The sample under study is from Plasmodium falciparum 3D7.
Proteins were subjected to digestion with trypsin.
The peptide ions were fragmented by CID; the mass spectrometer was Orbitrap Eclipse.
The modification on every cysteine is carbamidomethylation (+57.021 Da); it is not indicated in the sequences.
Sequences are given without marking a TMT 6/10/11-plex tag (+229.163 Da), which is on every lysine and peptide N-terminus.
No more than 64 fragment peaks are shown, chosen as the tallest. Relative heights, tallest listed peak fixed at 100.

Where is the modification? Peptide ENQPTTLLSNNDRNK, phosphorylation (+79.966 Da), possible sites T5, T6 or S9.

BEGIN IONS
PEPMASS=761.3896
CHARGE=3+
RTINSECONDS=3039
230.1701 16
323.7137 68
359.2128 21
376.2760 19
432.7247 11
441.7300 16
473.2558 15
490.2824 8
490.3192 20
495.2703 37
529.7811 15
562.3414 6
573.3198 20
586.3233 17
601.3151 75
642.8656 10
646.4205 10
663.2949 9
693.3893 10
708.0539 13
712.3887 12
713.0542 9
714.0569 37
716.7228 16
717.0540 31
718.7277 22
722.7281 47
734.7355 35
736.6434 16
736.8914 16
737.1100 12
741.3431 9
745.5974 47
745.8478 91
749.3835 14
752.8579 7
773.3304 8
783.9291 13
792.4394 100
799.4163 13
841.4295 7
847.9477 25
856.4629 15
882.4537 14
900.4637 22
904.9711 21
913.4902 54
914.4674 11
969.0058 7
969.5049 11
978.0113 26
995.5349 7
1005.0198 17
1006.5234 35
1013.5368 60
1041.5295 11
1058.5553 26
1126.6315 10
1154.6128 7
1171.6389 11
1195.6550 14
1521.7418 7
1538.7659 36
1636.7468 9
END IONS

site: S9 | peptide: ENQPTTLLS[Phospho]NNDRNK. There is a fit between b6 at 900.4637 and b8 at 1126.6315 and S9, and none between b6 at 900.4637 and b8 at 1126.6315 and T6. The evidence from b5 at 799.4163, b6 at 900.4637 and b8 at 1126.6315 fits S9 and not T5.

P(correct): 99%
Identified fragments:
- 376.2760: y1
- 490.3192: y2
- 646.4205: y3
- 323.7137: y3^2
- 495.2703: y6^2
- 841.4295: y12^2
- 359.2128: b1
- 473.2558: b2
- 601.3151: b3
- 799.4163: b5
- 900.4637: b6
- 1126.6315: b8
- 1636.7468: b12
- 1058.5553: y7-H3PO4
- 529.7811: y7-H3PO4^2
- 1171.6389: y8-H3PO4
- 586.3233: y8-H3PO4^2
- 642.8656: y9-H3PO4^2
- 693.3893: y10-H3PO4^2
- 792.4394: y12-H3PO4^2
- 856.4629: y13-H3PO4^2
- 913.4902: y14-H3PO4^2
- 882.4537: b6-H2O
- 995.5349: b7-H2O
- 1195.6550: b9-H3PO4
- 1538.7659: b12-H3PO4
- 573.3198: a3
- 230.1701: tag ion